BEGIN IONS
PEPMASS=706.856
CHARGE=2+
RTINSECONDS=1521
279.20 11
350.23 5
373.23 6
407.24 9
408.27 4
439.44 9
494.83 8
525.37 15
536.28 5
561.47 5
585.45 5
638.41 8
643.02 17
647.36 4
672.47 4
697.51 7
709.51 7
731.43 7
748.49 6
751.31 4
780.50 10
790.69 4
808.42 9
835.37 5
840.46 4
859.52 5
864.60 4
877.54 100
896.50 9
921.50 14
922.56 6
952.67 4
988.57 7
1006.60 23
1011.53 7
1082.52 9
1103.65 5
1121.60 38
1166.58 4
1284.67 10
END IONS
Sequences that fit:
1) GAYDEPAAISYKK: 99%
PTMs: none
Elemental formula: C64H97N15O21
Theoretical neutral mass: 1411.6983 Da
Cleavages seen: 8 of 12
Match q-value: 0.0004
Measured neutral mass: 1411.697 Da
Order taken from the database: G1-A2, S10-K13
Annotation: 407.24: b4; 439.44: y8^2+; 494.83: y9-18^2+; 525.37: y4; 536.28: b5; 561.47: y10^2+; 638.41: y5; 643.02: y11^2+; 709.51: y6; 780.50: y7; 859.52: y8-18; 877.54: y8; 988.57: y9-18; 1006.60: y9; 1103.65: y10-18; 1121.60: y10; 1284.67: y11

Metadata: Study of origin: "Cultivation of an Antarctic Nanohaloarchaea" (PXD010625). Proteolysis: trypsin. Instrument = Orbitrap Fusion Lumos. Low-resolution MS/MS; allow 0.5 m/z on fragment masses.